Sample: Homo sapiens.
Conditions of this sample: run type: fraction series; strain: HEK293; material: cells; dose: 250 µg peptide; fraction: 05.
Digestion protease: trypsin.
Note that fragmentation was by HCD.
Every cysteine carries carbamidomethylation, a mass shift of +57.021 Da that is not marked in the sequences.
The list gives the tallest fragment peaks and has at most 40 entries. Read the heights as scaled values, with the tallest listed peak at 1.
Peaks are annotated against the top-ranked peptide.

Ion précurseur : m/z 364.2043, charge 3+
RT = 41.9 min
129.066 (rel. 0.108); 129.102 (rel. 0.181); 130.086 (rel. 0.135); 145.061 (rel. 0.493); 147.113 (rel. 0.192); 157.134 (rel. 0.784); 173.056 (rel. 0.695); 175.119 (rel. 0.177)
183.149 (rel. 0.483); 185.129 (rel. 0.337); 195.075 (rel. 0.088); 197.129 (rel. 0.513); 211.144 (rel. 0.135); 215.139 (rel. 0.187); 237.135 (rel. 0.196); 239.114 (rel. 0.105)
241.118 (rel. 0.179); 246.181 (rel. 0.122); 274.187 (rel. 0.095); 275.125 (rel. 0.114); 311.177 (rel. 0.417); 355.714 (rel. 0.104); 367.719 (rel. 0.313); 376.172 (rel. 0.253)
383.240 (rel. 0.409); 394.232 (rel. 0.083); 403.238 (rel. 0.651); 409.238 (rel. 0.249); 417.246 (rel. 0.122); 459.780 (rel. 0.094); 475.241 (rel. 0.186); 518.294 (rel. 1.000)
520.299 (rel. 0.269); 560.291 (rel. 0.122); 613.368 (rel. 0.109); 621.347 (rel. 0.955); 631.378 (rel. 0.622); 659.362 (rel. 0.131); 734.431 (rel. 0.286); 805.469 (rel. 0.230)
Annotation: 147.113 y1, 246.181 y2, 383.240 y3, 520.299 y4, 621.347 y5, 311.177 y5++, 734.431 y6, 367.719 y6++, 805.469 y7, 403.238 y7++, 459.780 y8++, 173.056 b1, 129.102 y1-H2O, 130.086 y1-NH3, 394.232 y7-H2O++, 145.061 a1, 157.134 IA-CO internal, 185.129 IA internal, 197.129 IT-H2O internal, 215.139 IT internal, 237.135 HV internal, 239.114 TH internal, 275.125 HH internal, 376.172 THH internal, 475.241 THHV internal
Matches:
1. [Carbamyl]-EIAITHHVK (confident)
Modified residues: carbamylation on the N-terminus
Chemical formula: C48H79N15O14
Error: -1.9 ppm
Bonds covered: 8 of 8
Protein match: Ribosomal protein S6 kinase alpha-3 (RPS6KA3, P51812)
Position in protein: 49-57
Precursor neutral mass: 1089.591 Da